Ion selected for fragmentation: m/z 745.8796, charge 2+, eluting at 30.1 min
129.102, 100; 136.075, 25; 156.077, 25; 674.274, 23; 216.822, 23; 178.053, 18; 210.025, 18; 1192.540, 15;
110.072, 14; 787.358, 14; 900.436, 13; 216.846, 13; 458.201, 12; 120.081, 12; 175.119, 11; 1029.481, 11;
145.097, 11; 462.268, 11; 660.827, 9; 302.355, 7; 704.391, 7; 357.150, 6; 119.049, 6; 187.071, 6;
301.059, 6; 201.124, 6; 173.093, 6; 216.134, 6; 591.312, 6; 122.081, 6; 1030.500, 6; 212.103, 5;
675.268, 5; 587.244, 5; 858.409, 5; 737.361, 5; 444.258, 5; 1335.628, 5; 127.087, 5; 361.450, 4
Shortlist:
* GLKYELISETGGSH (prob. 99%)
Mods: none
Chemical formula: C65H103N17O23
Monoisotopic mass: 1489.7413 Da
Matched intensity: 43%
Bonds covered: 10 of 13
Cleavage: one end was not made by the enzyme
Order not shown by the fragments: G1-L2, G11-S13
Identified fragments:
m/z 156.08: y1
m/z 357.15: y4
m/z 458.20: y5
m/z 587.24: y6
m/z 674.27: y7
m/z 787.36: y8
m/z 900.44: y9
m/z 1029.48: y10
m/z 1192.54: y11
m/z 660.83: y12^2
m/z 462.27: b4
m/z 591.31: b5
m/z 704.39: b6
m/z 444.26: b4-H2O
m/z 737.36: prec-NH3^2
m/z 201.12: int IS
m/z 110.07: Imm-H
m/z 136.08: Imm-Y

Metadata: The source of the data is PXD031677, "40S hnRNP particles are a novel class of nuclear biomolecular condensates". Organism of origin: Homo sapiens. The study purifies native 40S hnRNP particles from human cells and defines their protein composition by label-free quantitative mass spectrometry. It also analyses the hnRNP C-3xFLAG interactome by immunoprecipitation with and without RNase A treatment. Protease for the digest: trypsin.